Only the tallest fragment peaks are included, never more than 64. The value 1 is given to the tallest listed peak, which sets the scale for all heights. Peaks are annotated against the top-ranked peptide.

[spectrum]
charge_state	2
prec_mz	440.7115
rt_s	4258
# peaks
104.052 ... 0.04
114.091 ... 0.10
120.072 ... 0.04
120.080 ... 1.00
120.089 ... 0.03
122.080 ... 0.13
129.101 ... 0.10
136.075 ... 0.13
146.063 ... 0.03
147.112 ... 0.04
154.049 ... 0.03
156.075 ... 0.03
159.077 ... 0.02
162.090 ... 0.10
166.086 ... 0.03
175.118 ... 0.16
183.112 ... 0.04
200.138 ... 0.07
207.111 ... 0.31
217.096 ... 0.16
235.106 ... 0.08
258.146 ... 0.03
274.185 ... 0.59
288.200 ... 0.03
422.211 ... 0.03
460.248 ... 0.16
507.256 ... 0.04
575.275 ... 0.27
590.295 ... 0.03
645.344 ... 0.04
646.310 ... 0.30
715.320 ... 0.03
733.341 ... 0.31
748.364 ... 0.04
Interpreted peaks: 175.118 [y1], 274.185 [y2], 460.248 [y4], 575.275 [y5], 646.310 [y6], 733.341 [y7], 235.106 [b2], 217.096 [b2-H2O], 207.111 [a2], 159.077 [int SA], 120.080 [imm(F)]
Best match: FSAN[Deamidated]ADVR
Conf.: near certain, 99%
Mods: deamidation on N4; Molecular formula: C37H57N11O14; Calculated mass: 879.4086 Da; Backbone bonds with an ion: 6 of 7; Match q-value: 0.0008; From protein: Acyl protein synthase/acyl-CoA reductase RfbN (VC_0251, Q9KV99); Location: 588-595; Species: Vibrio cholerae; Neutral mass: 879.408 Da; Residues the ladder does not order: A5-D6

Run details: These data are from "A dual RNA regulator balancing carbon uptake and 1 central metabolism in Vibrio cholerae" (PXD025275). Sample from Vibrio cholerae O1 biovar El Tor str. N16961. Sample details: material: cell lysate immunoprecipitate; genotype: wild type with SPA-tagged vcdP over-expression plasmid; treatment: anti-FLAG pull-down; medium: LB; time: mid-log phase. Proteolytic enzyme: trypsin. Precursors were fragmented using HCD; instrument: Q Exactive Plus.